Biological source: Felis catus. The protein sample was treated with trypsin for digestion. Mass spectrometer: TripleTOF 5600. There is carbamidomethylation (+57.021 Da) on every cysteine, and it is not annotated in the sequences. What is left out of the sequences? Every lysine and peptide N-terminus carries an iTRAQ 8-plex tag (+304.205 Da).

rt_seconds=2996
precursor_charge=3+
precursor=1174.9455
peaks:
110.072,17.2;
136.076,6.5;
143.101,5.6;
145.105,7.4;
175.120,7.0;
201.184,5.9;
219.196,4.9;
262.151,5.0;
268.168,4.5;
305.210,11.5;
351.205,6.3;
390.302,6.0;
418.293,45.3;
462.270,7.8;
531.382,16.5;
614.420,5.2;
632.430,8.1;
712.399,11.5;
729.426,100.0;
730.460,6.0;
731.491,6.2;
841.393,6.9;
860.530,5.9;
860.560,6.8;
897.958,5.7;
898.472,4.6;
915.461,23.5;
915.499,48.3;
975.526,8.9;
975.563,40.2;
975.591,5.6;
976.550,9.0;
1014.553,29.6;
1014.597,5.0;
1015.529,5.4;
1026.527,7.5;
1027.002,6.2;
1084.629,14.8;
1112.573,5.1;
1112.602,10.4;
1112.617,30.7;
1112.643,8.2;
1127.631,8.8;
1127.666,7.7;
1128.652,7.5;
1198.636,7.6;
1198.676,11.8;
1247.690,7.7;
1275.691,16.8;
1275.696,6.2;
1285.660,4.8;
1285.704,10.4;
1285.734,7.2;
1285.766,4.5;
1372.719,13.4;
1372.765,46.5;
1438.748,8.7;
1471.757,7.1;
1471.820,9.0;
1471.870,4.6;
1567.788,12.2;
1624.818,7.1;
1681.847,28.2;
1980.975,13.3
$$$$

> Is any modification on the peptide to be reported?
No, nothing to report.

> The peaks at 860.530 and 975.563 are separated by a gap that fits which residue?
They sit 115.033 apart, and that matches aspartate (D) (residue mass 115.027).

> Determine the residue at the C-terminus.
The residue is arginine (R).

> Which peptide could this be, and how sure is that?
ILTVEDHYYEGGIGEAVSSALVGEPGITVSR
ID confidence: high

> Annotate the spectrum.
- imm. H, 110.072
- imm. Y, 136.076
- y1+, 175.120
- y2+, 262.151
- tag ion, 305.210
- a1+, 390.302
- b1+, 418.293
- y4+, 462.270
- b2+, 531.382
- b3-H2O+, 614.420
- b3+, 632.430
- y7-NH3+, 712.399
- y7+, 729.426
- b4+, 731.491
- b5+, 860.530
- b13++, 897.958
- y9-NH3+, 898.472
- y9+, 915.499
- b6+, 975.563
- y10+, 1014.553
- b16++, 1026.527
- a7+, 1084.629
- b7+, 1112.617
- y11+, 1127.631
- y12+, 1198.676
- a8+, 1247.690
- b8+, 1275.691
- y13+, 1285.704
- y14+, 1372.765
- b9+, 1438.748
- y15+, 1471.820
- b10+, 1567.788
- b11+, 1624.818
- b12+, 1681.847
- b15+, 1980.975

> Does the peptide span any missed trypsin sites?
Missed sites: 0.

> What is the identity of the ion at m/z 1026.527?
m/z 1026.527 represents b16++, namely the first 16 residues (ILTVEDHYYEGGIGEA), charge 2+.

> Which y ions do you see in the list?
y1, y2, y4, y7, y9, y10, y11, y12, y13, y14 and y15.

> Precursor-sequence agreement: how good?
The error is -1.4 ppm relative to the theoretical m/z of 1174.9472.